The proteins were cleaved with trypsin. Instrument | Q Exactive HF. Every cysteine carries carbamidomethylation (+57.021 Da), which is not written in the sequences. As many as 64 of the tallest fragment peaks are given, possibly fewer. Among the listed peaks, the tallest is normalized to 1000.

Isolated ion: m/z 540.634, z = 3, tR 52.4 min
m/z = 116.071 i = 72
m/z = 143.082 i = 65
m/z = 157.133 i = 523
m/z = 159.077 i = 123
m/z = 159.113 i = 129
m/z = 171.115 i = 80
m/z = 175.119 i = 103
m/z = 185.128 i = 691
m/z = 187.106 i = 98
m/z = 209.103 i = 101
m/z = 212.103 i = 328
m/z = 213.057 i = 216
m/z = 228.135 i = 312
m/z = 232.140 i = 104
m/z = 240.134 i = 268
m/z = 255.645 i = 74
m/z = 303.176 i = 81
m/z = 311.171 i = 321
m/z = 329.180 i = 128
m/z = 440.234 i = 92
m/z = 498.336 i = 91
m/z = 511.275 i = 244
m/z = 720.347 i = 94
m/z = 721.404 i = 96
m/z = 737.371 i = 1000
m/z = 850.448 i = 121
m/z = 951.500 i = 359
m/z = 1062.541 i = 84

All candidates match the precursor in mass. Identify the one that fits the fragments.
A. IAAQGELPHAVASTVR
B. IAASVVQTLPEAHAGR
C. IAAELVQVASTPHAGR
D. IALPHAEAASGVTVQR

IAASVVQTLPEAHAGR, candidate B. Matched b and y ions: 2 for A, 9 for B, 5 for C and 3 for D.

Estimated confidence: 99%
Fragment ions: 737.371 y7, 185.128 b2, 157.133 a2, 951.500 y9, 311.171 int(VQT-H2O), 228.135 int(VQ), 511.275 y5, 159.113 int(SV-CO), 329.180 int(VQT), 159.077 int(AS), 850.448 y8, 232.140 y2, 175.119 y1, 209.103 int(AH), 187.106 int(SV), 720.347 y7-NH3, 440.234 y4, 1062.541 y10-NH3, 303.176 y3, 143.082 int(AA)